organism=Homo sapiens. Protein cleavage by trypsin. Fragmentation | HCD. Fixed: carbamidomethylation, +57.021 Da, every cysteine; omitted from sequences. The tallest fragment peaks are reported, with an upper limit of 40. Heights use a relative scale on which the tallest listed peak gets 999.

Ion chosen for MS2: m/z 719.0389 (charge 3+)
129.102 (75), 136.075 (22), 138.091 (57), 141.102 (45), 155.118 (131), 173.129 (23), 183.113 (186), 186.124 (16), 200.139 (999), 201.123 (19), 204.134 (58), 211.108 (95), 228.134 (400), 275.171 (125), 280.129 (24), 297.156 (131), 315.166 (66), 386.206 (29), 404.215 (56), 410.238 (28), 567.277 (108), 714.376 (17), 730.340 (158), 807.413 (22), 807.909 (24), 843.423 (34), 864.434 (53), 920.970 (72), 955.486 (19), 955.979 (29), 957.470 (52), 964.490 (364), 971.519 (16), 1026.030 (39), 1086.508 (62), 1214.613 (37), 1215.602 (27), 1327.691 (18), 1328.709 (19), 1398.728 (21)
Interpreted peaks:
129.102	y1-H2O
136.075	Y immonium
138.091	y3 2+
173.129	int. LS-CO
183.113	int. LS-H2O
186.124	y2-H2O
200.139	a2
201.123	int. LS
204.134	y2
211.108	b2-NH3
228.134	b2
275.171	y3
297.156	b3-H2O
315.166	b3
386.206	y4-H2O
404.215	y4
410.238	b4-H2O
567.277	y5
730.340	y6
807.413	y14 2+
807.909	y14 2+ 13C
843.423	y7
864.434	y15 2+
920.970	y16 2+
955.486	y17-H2O 2+
955.979	y17-NH3 2+
957.470	y8
964.490	y17 2+
1086.508	y9
1214.613	y10
1327.691	y11
1398.728	y12
Putative peptide: NLSLNSQALKENLYYEAGK [high]
PTMs: none | Error: -0.4 ppm | Source protein: G2/M phase-specific E3 ubiquitin-protein ligase (G2E3, Q7L622) | Organism: Homo sapiens